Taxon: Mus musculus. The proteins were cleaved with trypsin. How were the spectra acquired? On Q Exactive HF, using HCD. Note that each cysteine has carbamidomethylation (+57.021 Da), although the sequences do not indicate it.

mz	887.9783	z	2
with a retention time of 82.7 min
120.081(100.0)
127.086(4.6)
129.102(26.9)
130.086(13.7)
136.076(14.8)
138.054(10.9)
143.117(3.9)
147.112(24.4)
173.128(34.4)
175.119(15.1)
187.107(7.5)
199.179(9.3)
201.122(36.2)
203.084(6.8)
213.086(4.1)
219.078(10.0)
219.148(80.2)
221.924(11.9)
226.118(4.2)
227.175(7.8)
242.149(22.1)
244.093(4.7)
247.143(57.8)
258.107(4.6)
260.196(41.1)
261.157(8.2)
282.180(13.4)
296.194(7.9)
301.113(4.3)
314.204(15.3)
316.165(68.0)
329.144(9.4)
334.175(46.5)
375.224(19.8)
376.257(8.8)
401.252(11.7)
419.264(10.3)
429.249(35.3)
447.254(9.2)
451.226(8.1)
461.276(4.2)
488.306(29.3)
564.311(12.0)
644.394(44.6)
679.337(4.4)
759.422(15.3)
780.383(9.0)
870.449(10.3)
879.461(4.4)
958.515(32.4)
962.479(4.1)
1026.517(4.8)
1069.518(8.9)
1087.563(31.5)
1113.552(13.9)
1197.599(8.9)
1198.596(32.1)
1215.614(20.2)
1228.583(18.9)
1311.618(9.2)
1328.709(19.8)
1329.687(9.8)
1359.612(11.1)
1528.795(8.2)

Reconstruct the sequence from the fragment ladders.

The precursor m/z of 887.9783 at charge 2+ translates to a neutral mass of 1773.942 Da.

y ions read from the C-terminal end; the starting point is water plus a proton (19.018):
y1 147.112: +128.094 = K
y2 260.196: +113.084 = L/I
y3 375.224: +115.028 = D
y4 488.306: +113.082 = L/I
y(n) 644.394: +156.088 = possibly R, or G + V (order not shown)
y(n) 759.422: +115.028 = D
y(n) 958.515: +199.093 = possibly A + Q (order not shown)
y(n) 1087.563: +129.048 = E
y(n) 1215.614: +128.051 = Q
y(n) 1328.709: +113.095 = L/I
Between the last y ion and the whole peptide (MH+): 446.24 = a gap, not read here

b series, read from the N-terminus, beginning at a proton (1.007):
b2 247.143: +246.136 = possibly F + V (order not shown)
b3 334.175: +87.032 = S
b4 447.254: +113.079 = L/I

These singly charged ions give only part of the sequence: <246.136>SLLQE<199.093>D<156.088>LDLK. I and L are not distinguished.

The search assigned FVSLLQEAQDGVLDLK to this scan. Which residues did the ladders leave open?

246.136: FV, 246.137 by calculation
199.093: AQ, 199.096 by calculation
156.088: GV, 156.090 by calculation
Peptide mass: 1773.951 Da (calculated).

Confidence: 99%
Fragment matches: {"120.081": "immonium F", "129.102": "y1-H2O", "130.086": "y1-NH3", "147.112": "y1", "173.128": "int. SL-CO", "187.107": "int. VS", "199.179": "int. LL-CO", "201.122": "int. SL", "219.148": "a2", "227.175": "int. LL", "242.149": "int. LQ", "244.093": "int. QD", "247.143": "b2", "258.107": "int. QE", "260.196": "y2", "296.194": "int. SLL-H2O", "301.113": "int. QDG", "314.204": "int. SLL", "316.165": "b3-H2O", "329.144": "int. QEA", "334.175": "b3", "375.224": "y3", "419.264": "a4", "429.249": "b4-H2O", "447.254": "b4", "488.306": "y4", "644.394": "y6", "759.422": "y7", "870.449": "y8-NH3", "879.461": "precursor-NH3++", "958.515": "y9", "1087.563": "y10", "1113.552": "b10-H2O", "1197.599": "y11-H2O", "1198.596": "y11-NH3", "1215.614": "y11", "1328.709": "y12"}